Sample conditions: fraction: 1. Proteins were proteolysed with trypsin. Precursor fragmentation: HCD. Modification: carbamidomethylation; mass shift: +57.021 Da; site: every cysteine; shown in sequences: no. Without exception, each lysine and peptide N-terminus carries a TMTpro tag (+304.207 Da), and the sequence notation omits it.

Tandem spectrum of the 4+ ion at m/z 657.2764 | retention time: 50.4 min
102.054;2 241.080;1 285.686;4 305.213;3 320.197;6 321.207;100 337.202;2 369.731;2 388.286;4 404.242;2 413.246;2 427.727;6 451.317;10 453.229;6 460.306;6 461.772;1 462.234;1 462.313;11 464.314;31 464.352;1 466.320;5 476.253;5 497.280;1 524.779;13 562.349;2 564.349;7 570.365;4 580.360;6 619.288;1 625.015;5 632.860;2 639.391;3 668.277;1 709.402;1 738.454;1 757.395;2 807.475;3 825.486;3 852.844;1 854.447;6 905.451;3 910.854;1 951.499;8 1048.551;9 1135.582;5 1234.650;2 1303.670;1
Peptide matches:
1. GNS[+79.9663]DDEHPVAS[+79.9663]DNDEEK (prob. 55%)
Precursor neutral mass: 2625.076 Da
Labelled peaks:
451.32  y1+
580.36  y2+
305.21  cleaved tag
102.05  imm. E
562.35  y2-H2O+
668.28  b9++
619.29  b9-H3PO4++
709.40  y3+
852.84  b13-H3PO4++